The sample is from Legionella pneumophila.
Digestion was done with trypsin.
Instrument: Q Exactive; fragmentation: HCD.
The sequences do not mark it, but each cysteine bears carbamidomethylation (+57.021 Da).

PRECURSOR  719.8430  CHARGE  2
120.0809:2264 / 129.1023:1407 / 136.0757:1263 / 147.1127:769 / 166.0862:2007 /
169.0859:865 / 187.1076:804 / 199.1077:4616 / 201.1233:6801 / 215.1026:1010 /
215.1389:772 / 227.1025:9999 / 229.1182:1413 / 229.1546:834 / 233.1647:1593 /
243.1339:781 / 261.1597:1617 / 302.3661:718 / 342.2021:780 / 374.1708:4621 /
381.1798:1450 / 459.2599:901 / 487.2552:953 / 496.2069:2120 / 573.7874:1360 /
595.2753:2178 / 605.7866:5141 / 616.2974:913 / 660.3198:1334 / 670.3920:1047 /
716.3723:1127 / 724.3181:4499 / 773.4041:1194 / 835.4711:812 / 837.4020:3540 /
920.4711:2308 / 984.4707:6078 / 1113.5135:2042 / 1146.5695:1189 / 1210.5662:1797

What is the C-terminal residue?
Lysine, written K.

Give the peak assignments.
- Imm-F, 120.0809
- y1-H2O, 129.1023
- y1, 147.1127
- internal-VD-CO, 187.1076
- internal-PE-CO, 199.1077
- a2, 201.1233
- internal-VD, 215.1026
- internal-IE-CO, 215.1389
- internal-PE, 227.1025
- b2, 229.1182
- internal-FI-CO, 233.1647
- internal-IE, 243.1339
- internal-FI, 261.1597
- internal-IEV, 342.2021
- internal-PEF, 374.1708
- y3, 381.1798
- internal-LPEF, 487.2552
- y4, 496.2069
- y10-CH4SO^2, 573.7874
- y5, 595.2753
- y10^2, 605.7866
- internal-PEFIE, 616.2974
- y6-CH4SO, 660.3198
- y6, 724.3181
- y7-CH4SO, 773.4041
- y7, 837.4020
- y8-CH4SO, 920.4711
- y8, 984.4707
- y9, 1113.5135
- y10-CH4SO, 1146.5695
- y10, 1210.5662

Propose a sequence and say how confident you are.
{"DLPEFIEVDM(+15.99)SK": "high, 99%"}